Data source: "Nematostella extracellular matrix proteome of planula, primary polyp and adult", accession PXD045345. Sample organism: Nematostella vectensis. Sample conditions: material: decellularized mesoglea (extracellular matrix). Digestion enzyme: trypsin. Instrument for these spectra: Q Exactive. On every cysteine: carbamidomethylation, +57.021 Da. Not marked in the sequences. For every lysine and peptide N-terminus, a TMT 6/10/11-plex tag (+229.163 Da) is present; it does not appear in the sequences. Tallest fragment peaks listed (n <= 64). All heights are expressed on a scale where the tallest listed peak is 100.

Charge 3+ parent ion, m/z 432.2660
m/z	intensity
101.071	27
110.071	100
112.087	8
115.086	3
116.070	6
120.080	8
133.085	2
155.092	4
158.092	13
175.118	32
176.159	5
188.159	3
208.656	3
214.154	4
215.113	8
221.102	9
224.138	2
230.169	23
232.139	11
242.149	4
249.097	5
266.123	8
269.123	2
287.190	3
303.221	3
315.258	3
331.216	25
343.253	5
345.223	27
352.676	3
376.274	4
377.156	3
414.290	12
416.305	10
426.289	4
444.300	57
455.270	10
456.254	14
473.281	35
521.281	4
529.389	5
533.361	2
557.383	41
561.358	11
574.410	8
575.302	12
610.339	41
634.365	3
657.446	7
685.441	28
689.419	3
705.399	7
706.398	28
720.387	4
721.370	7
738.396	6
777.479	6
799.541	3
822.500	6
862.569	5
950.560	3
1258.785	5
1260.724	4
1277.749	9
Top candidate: TILQHQLGR
Estimated probability: 99%
Chemical formula: C54[13C]4H100N17[15N]O15 | Calculated monoisotopic mass: 1293.7720 Da | Bond coverage: 8 of 8 | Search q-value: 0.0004 | Organism: Nematostella vectensis
Peak labels: [(110.07, "H immonium"), (444.30, "b2"), (557.38, "b3"), (610.34, "y5"), (473.28, "y4"), (175.12, "y1"), (685.44, "b4"), (345.22, "y3"), (101.07, "Q immonium"), (331.22, "b1"), (230.17, "intact tag"), (456.25, "y4-NH3"), (158.09, "y1-NH3"), (232.14, "y2"), (455.27, "y4-H2O"), (416.31, "a2"), (112.09, "R-NH3 immonium"), (266.12, "internal QH"), (215.11, "y2-NH3"), (657.45, "a4"), (721.37, "y6-NH3"), (822.50, "b5"), (738.40, "y6"), (529.39, "a3"), (242.15, "internal LQ"), (426.29, "b2-H2O"), (214.15, "internal LQ-CO"), (950.56, "b6"), (303.22, "a1")]